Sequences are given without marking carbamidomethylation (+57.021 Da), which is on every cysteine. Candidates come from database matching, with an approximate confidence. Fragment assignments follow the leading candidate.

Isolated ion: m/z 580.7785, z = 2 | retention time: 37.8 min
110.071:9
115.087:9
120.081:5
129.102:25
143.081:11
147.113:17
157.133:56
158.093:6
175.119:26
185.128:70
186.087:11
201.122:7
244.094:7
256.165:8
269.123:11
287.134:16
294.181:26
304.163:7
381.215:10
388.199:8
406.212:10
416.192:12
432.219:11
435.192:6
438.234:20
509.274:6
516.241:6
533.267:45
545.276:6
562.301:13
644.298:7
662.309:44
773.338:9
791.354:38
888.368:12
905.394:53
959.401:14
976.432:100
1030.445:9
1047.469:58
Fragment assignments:
- y1, 175.119
- y2, 304.163
- y3, 432.219
- y4, 533.267
- y5, 662.309
- y6, 791.354
- y7, 905.394
- y8, 976.432
- y9, 1047.469
- b2, 185.128
- b3, 256.165
- y1-17, 158.093
- y2-17, 287.134
- y4-17, 516.241
- y5-18, 644.298
- y6-18, 773.338
- y7-17, 888.368
- y8-17, 959.401
- y9-17, 1030.445
- a2, 157.133
- int(AA-28), 115.087
- int(AA), 143.081
- int(AN), 186.087
- int(NE), 244.094
Proposed peptide: IAANEETQER
Probability: 0.99
Calculated mass: 1159.5469 Da
Precursor error: -3.9 ppm
Intensity explained: 77%
Bond coverage: 9 of 9
Source protein: Nuclear autoantigenic sperm protein (Nasp, B1AU75)
Location: 444-453
Organism: Mus musculus
Neutral mass: 1159.542 Da
Order taken from the database: none

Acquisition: Taxonomy: Mus musculus. The proteins had been digested by trypsin. Note that the data were acquired on Orbitrap Exploris 480 with HCD fragmentation.